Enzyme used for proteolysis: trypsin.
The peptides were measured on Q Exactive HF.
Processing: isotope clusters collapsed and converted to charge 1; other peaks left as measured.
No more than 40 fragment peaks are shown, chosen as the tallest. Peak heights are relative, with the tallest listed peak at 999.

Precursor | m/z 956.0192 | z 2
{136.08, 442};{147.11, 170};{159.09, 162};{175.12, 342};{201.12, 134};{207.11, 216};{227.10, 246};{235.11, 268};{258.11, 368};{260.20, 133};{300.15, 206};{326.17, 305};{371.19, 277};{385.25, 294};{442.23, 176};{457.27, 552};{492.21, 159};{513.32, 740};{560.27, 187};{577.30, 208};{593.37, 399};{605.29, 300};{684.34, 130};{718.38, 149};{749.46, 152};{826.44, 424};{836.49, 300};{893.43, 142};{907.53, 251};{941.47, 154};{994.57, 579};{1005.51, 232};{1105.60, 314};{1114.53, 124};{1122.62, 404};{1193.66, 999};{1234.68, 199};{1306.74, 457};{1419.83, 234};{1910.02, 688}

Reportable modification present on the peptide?
No modifications to list.

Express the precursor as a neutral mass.
1910.024 Da, found by subtracting 1.00728 from the m/z and multiplying the difference by 2.

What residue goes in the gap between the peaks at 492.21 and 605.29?
Between the peaks lies a gap of 113.08, matching leucine or isoleucine (L/I), for which the residue mass is 113.08.

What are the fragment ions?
{"147.11": "y1+ +K", "260.20": "y2+ +L", "593.37": "y5+ +GYL", "749.46": "y7+ +GV", "836.49": "y8+ +S", "907.53": "y9+ +A", "994.57": "y10+ +S", "1122.62": "y11+ +Q", "1193.66": "y12+ +A", "1306.74": "y13+ +L", "1419.83": "y14+ +L", "235.11": "b2+ +AY", "492.21": "b5+ +AGE", "605.29": "b6+ +L", "718.38": "b7+ +L", "1105.60": "y11-NH3+", "207.11": "a2+", "577.30": "a6+", "258.11": "internal AGE", "300.15": "internal GEL", "371.19": "internal AGEL", "136.08": "immonium Y"}

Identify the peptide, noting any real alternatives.
#1 AYAGELLAQSASGVGYLLK (high, 99%)